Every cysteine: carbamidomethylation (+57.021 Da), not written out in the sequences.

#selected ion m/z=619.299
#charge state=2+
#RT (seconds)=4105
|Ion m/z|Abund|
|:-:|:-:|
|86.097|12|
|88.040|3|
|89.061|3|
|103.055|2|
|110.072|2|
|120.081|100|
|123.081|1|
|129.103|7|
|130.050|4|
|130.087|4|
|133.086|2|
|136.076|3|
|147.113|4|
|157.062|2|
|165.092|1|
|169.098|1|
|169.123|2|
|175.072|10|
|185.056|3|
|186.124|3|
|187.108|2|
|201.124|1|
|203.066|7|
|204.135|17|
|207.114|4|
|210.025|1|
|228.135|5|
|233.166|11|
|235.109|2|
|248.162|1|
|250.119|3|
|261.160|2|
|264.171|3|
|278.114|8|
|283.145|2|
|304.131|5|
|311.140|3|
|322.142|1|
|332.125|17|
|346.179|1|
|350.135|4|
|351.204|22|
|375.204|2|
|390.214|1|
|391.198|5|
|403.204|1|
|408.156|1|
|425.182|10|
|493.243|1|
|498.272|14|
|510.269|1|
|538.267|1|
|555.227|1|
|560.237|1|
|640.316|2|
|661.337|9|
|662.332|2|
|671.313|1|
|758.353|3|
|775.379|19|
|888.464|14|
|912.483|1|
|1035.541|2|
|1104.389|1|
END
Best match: DSFLNYFFGK - 99%
Formula: C61H80N12O16; Theoretical neutral mass: 1236.5815 Da; Intensity explained: 88%; Backbone bonds with an ion: 8 of 9; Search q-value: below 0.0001; Species: Gibberella zeae; Order not shown by the fragments: D1-S2
Annotated peaks:
86.097	imm. L/I
88.040	a1+
120.081	imm. F
129.103	y1-H2O+
130.087	y1-NH3+
136.076	imm. Y
147.113	y1+
175.072	a2+
185.056	b2-H2O+
186.124	y2-H2O+
187.108	y2-NH3+
203.066	b2+
204.135	y2+
207.114	internal SF-CO
228.135	internal LN
233.166	internal FL-CO
235.109	internal SF
250.119	internal NY-CO
261.160	internal FL
278.114	internal NY
283.145	internal YF-CO
311.140	internal YF
322.142	a3+
332.125	b3-H2O+
350.135	b3+
351.204	y3+
375.204	internal FLN
391.198	internal LNY
425.182	internal NYF
498.272	y4+
538.267	internal FLNY
560.237	b5-NH3+
661.337	y5+
758.353	y6-NH3+
775.379	y6+
888.464	y7+
1035.541	y8+

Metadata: Species sampled: Fusarium graminearum. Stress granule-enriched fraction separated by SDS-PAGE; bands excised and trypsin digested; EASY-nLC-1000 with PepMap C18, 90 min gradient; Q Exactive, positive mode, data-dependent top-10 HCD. Conditions of this sample: extract: stress granule-enriched fraction. Enzymatic digestion was performed using trypsin. Mass spectrometer used: Q Exactive.